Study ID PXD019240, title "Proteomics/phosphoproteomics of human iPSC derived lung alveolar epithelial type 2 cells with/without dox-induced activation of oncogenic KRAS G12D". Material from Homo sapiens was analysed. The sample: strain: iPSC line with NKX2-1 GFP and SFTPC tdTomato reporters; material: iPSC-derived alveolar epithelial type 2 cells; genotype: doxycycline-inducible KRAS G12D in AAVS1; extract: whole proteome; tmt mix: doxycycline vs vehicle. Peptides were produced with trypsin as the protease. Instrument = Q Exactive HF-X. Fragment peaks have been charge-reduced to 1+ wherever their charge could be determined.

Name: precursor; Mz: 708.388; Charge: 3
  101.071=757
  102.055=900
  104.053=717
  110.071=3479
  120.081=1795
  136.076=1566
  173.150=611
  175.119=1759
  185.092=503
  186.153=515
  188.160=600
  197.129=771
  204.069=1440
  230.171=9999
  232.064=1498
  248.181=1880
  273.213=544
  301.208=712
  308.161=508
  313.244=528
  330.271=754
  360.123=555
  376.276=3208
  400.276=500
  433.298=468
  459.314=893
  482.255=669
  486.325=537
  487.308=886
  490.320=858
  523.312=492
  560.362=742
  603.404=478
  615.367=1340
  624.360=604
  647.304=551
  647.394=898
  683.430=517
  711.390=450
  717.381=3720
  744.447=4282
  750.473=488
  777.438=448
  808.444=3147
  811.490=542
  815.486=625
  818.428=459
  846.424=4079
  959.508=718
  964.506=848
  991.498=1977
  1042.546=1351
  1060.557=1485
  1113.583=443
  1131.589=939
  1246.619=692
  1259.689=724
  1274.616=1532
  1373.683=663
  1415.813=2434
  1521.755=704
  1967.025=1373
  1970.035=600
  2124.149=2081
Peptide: (+229.16)-MQK(+100.02)EITALAPSTM(+15.99)K(+229.16) - very likely
PTMs: a TMT 6/10/11-plex tag on the N-terminus, succinylation on K3, oxidation on M13 and a TMT 6/10/11-plex tag on K14 | Elemental formula: C86[13C]8H161N19[15N]2O29S2 | Share of listed intensity explained: 49% | Neutral mass: 2122.142 Da | Stretches of unproven order: M1-K3, L8-A9
Annotated peaks:
  101.071=757 = immonium Q
  102.055=900 = immonium E
  104.053=717 = immonium M
  110.071=3479 = unassigned
  120.081=1795 = unassigned
  136.076=1566 = unassigned
  173.150=611 = unassigned
  175.119=1759 = unassigned
  185.092=503 = unassigned
  186.153=515 = unassigned
  188.160=600 = unassigned
  197.129=771 = unassigned
  204.069=1440 = unassigned
  230.171=9999 = intact tag
  232.064=1498 = unassigned
  248.181=1880 = unassigned
  273.213=544 = unassigned
  301.208=712 = unassigned
  308.161=508 = unassigned
  313.244=528 = unassigned
  330.271=754 = unassigned
  360.123=555 = unassigned
  376.276=3208 = y1
  400.276=500 = unassigned
  433.298=468 = unassigned
  459.314=893 = y2-CH4SO
  482.255=669 = unassigned
  486.325=537 = unassigned
  487.308=886 = unassigned
  490.320=858 = unassigned
  523.312=492 = y2
  560.362=742 = y3-CH4SO
  603.404=478 = unassigned
  615.367=1340 = unassigned
  624.360=604 = y3
  647.304=551 = unassigned
  647.394=898 = y4-CH4SO
  683.430=517 = unassigned
  711.390=450 = y4
  717.381=3720 = b3
  744.447=4282 = y5-CH4SO
  750.473=488 = unassigned
  777.438=448 = unassigned
  808.444=3147 = y5
  811.490=542 = unassigned
  815.486=625 = y6-CH4SO
  818.428=459 = a4
  846.424=4079 = b4
  959.508=718 = b5
  964.506=848 = unassigned
  991.498=1977 = unassigned
  1042.546=1351 = b6-H2O
  1060.557=1485 = b6
  1113.583=443 = b7-H2O
  1131.589=939 = b7
  1246.619=692 = unassigned
  1259.689=724 = unassigned
  1274.616=1532 = unassigned
  1373.683=663 = unassigned
  1415.813=2434 = unassigned
  1521.755=704 = unassigned
  1967.025=1373 = unassigned
  1970.035=600 = unassigned
  2124.149=2081 = unassigned